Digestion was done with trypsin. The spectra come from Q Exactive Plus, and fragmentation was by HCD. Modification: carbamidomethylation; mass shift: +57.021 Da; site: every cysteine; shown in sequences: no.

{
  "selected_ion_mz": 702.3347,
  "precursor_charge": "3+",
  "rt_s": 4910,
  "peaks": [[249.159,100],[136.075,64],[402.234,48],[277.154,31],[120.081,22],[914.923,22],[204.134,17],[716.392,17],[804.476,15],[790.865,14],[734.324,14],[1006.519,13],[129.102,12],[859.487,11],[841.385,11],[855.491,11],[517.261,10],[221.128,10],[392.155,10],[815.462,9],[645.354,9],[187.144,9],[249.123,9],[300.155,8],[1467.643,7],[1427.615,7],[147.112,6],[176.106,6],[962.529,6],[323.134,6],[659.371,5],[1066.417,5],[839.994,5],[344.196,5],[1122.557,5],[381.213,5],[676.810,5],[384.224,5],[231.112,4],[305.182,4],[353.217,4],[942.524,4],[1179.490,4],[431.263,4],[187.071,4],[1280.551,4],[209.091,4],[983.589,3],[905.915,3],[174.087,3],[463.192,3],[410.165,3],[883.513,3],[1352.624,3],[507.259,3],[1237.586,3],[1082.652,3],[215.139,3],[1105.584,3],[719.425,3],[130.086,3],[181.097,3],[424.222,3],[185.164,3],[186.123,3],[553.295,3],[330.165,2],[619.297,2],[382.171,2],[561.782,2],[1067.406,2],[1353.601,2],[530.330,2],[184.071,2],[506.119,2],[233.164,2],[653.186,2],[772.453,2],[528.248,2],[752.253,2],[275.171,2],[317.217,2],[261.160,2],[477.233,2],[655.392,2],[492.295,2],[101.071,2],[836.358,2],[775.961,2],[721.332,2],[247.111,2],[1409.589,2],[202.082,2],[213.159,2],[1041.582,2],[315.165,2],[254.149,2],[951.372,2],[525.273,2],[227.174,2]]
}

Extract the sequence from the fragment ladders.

The neutral mass calculated from the precursor m/z 702.3347 and charge 3+ is 2103.982 Da.

We read the y series from the C-terminus, starting from water plus a proton (19.018):
y1 147.112: +128.094 = K
y2 204.134: +57.022 = G
y3 305.182: +101.048 = T
y4 402.234: +97.052 = P
y5 517.261: +115.027 = D
y6 645.354: +128.093 = K
y7 716.392: +71.038 = A
y8 815.462: +99.070 = V
y9 962.529: +147.067 = F
y10 1122.557: +160.028 = C(+57.02)
y11 1237.586: +115.029 = D
y12 1352.624: +115.038 = D
y13 1467.643: +115.019 = D
Remaining mass between the last y ion and MH+: 637.35 = an unassigned stretch

The b-ion series, read from the N-terminus, with a start of 1.007 (one proton):
b2 277.154: +276.147 = possibly L/I + Y (order not shown)
b3 424.222: +147.068 = F
b4 525.273: +101.051 = T

Across the two ladders, b 525.273 to the complement of y 1467.643: 113.08 = L/I

Sequence with mass gaps: <276.147>FTLDDDCFVAKDPTGK. Mass does not tell L from I, so L stands for either.

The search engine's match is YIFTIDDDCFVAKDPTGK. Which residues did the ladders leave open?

The gap of 276.147 is YI, calculated 276.147.
The whole peptide comes to 2103.982 Da, against 2103.982 measured.

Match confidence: 99%
Annotated peaks: imm F = 120.08, y1-H2O = 129.10, y1-NH3 = 130.09, imm Y = 136.08, y1 = 147.11, y2-H2O = 186.12, internal TI-CO = 187.14, y2 = 204.13, internal TI = 215.14, internal FT-CO = 221.13, internal FT-H2O = 231.11, internal IF-CO = 233.16, internal FT = 249.12, a2 = 249.16, internal IF = 261.16, b2 = 277.15, y3 = 305.18, internal AKD = 315.17, internal TID = 330.17, y4-H2O = 384.22, y4 = 402.23, b3 = 424.22, internal FTID = 477.23, internal DDDC = 506.12, b4-H2O = 507.26, y5 = 517.26, b4 = 525.27, y10++ = 561.78, y11++ = 619.30, y6 = 645.35, y12++ = 676.81, y7 = 716.39, y13++ = 734.32, y14++ = 790.87, y8 = 815.46, y15++ = 841.39, y16-H2O++ = 905.92, y16++ = 914.92, y9 = 962.53, y10 = 1122.56, y11 = 1237.59, y12 = 1352.62, y13 = 1467.64
Probable second peptide in the scan: EGLVM[+15.9949]SLEVNLGK (2+, m/z 702.88): b2 = 187.07, b3 = 300.16, y3 = 317.22, y4 = 431.26, y5 = 530.33, y6 = 659.37, y7 = 772.45, y8 = 859.49, y9 = 1006.52, y10 = 1105.58